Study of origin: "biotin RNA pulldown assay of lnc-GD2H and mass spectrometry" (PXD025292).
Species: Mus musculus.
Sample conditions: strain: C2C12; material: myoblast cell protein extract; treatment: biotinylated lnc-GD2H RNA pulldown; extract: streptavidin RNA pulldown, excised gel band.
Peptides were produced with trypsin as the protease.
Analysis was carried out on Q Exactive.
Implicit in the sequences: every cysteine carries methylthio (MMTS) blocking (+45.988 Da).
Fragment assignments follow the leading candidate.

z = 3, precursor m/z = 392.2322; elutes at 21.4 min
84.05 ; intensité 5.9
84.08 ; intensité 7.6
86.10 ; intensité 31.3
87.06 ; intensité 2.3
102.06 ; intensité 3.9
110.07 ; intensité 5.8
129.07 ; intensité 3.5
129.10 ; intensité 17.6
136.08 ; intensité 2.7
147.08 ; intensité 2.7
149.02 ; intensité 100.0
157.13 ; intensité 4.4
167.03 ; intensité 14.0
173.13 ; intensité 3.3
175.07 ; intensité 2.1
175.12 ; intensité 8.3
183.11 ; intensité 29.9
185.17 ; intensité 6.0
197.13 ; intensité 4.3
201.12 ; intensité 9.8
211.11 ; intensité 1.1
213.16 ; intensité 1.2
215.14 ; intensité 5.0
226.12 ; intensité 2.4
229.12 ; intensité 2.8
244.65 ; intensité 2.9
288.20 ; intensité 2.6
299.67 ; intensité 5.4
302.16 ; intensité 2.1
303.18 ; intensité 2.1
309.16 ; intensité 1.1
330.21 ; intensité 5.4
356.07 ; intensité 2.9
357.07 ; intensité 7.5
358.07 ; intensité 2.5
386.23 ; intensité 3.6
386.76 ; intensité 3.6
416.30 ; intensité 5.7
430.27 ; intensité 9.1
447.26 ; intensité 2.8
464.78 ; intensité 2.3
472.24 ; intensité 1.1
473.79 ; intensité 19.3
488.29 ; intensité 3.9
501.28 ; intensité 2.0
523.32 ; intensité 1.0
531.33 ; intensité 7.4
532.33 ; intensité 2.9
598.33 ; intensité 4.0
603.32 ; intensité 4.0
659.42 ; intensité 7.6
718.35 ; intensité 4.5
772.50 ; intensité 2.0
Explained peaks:
  175.12 y1
  288.20 y2
  416.30 y3
  531.33 y4
  659.42 y5
  330.21 y5²⁺
  772.50 y6
  386.76 y6²⁺
  430.27 y7²⁺
  473.79 y8²⁺
  523.32 y9²⁺
  229.12 b2
  464.78 y8-H2O²⁺
  211.11 b2-H2O
  102.06 a1
  201.12 a2
  386.23 precursor-H2O³⁺
  84.05 imm. E-H2O
  84.08 imm. K-NH3
  86.10 imm. L/I
Peptide matches:
  EVSSLKN[Deamidated]KLR (prob. 99%)
Mods: deamidation on N7 | Calculated mass: 1173.6717 Da | Bond coverage: 9 of 9 | Protein match: Myosin-9 (Myh9, Q8VDD5) | Residues: 1913-1922